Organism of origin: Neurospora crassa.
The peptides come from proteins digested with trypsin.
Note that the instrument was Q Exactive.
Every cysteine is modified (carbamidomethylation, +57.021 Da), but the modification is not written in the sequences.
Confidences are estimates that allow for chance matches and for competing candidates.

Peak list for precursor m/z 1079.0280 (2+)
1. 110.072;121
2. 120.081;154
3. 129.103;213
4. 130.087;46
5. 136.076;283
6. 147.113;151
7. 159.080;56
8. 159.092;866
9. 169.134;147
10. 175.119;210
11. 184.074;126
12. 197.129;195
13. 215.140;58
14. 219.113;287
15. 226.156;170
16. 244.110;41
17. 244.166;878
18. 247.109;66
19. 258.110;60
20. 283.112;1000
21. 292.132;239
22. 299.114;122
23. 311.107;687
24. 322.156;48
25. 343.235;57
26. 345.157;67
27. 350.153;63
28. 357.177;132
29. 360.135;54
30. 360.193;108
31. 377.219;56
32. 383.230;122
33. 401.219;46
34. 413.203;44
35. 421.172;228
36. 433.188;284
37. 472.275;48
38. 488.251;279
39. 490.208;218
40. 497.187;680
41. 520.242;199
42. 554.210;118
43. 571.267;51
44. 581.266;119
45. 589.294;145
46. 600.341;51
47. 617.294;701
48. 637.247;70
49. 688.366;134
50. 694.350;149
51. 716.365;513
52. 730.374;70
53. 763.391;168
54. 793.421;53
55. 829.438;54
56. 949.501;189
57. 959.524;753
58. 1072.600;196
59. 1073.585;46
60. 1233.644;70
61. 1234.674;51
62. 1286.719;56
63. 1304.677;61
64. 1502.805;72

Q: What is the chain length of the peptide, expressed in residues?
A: Residues: 18.

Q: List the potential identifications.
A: M(ox)YWGTSETLLPVYQEVPK
Reliability: 99%
Alternative assignments: -

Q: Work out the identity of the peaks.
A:
y1: 147.113
y2: 244.166
y3: 343.235
y4: 472.275
y5: 600.341
y6: 763.391
y8: 959.524
y9: 1072.600
y11: 1286.719
y13: 1502.805
b2: 311.107
b3: 497.187
b4: 554.210
y1-H2O: 129.103
y1-NH3: 130.087
y2-H2O: 226.156
y14-H2O++: 793.421
b2-CH4SO: 247.109
b3-CH4SO: 433.188
b4-CH4SO: 490.208
b5-H2O: 637.247
a2: 283.112
int. PV-CO: 169.134
int. PV: 197.129
int. TL: 215.140
int. WG: 244.110
int. QE: 258.110
int. YQ: 292.132
int. YW-CO: 322.156
int. WGT: 345.157
int. YW: 350.153
int. QEV: 357.177
int. PVY: 360.193
int. YQE: 421.172
int. PVYQ: 488.251
int. VYQE: 520.242
int. PVYQE: 617.294
int. PVYQEV: 716.365
imm Y: 136.076
imm W: 159.092

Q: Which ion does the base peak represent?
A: m/z 283.112 is due to a2, that is, the first 2 residues (MY), charge 1+, minus CO.